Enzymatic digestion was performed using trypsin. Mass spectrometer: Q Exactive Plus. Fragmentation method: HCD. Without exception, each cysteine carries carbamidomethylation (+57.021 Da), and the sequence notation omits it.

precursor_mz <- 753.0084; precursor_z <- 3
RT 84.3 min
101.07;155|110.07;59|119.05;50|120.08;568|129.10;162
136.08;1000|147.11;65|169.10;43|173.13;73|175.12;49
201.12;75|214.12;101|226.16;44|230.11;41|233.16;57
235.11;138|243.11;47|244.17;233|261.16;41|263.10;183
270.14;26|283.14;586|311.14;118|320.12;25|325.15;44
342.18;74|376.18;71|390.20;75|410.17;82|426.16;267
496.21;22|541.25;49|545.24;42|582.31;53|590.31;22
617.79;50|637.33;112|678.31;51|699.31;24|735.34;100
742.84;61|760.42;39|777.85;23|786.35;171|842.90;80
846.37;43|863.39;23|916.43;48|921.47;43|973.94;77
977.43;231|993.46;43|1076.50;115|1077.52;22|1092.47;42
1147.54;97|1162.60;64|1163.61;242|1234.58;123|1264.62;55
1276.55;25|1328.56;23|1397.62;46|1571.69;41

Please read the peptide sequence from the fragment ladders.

With a charge of 3+, the precursor at m/z 753.0084 amounts to 2256.003 Da as a neutral molecule.

The y-ion series, read from the C-terminus, with a start of 19.018 (water plus a proton):
y1 147.11: +128.09 = K
y2 244.17: +97.06 = P
y4 541.25: +297.08 = a gap that may be C(+57.02) + H (this step gives no order)
y5 678.31: +137.06 = H
y6 735.34: +57.03 = G
y7 863.39: +128.05 = Q
y8 977.43: +114.04 = N
y9 1076.50: +99.07 = V
y10 1147.54: +71.04 = A
y11 1234.58: +87.04 = S
y12 1397.62: +163.04 = Y
y14 1571.69: +174.07 = a mass that would fit S + S
The whole peptide (MH+) lies 685.32 above the last y ion, matching an unresolved gap

Stepping through the b ions from the N-terminus, beginning from a proton (1.007):
b2 311.14: +310.13 = a gap that may be F + Y (this step gives no order)
b3 426.16: +115.02 = D

Across the two ladders, b 426.16 to the complement of y 1571.69: 260.17 = a gap that may be F + L/I (this step gives no order)

Putting the steps together: [gap 310.13]D[gap 260.17][gap 174.07]YSAVNQGH[gap 297.08]PK. This is not a full sequence.

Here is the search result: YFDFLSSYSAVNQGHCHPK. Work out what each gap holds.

310.13 = YF (calculated 310.132)
260.17 = FL (calculated 260.152)
174.07 = SS (calculated 174.064)
297.08 = C(+57.02)H (calculated 297.090)
Whole peptide: calculated 2256.006 Da, measured 2256.003.

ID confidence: near certain
Ion assignments: 147.11 y(1), 244.17 y(2), 541.25 y(4), 678.31 y(5), 735.34 y(6), 863.39 y(7), 977.43 y(8), 1076.50 y(9), 1147.54 y(10), 1234.58 y(11), 617.79 y(11) 2+, 1397.62 y(12), 699.31 y(12) 2+, 742.84 y(13) 2+, 1571.69 y(14), 786.35 y(14) 2+, 842.90 y(15) 2+, 916.43 y(16) 2+, 973.94 y(17) 2+, 311.14 b(2), 426.16 b(3), 129.10 y(1)-H2O, 226.16 y(2)-H2O, 846.37 y(7)-NH3, 777.85 y(14)-NH3 2+, 1092.47 b(9)-H2O, 283.14 a(2), 173.13 int. LS-CO, 201.12 int. LS, 214.12 int. VN, 233.16 int. FL-CO, 235.11 int. FD-CO, 243.11 int. NQ, 261.16 int. FL, 263.10 int. FD, 342.18 int. VNQ, 376.18 int. DFL, 410.17 int. FDF, 101.07 immonium Q, 110.07 immonium H, 120.08 immonium F, 136.08 immonium Y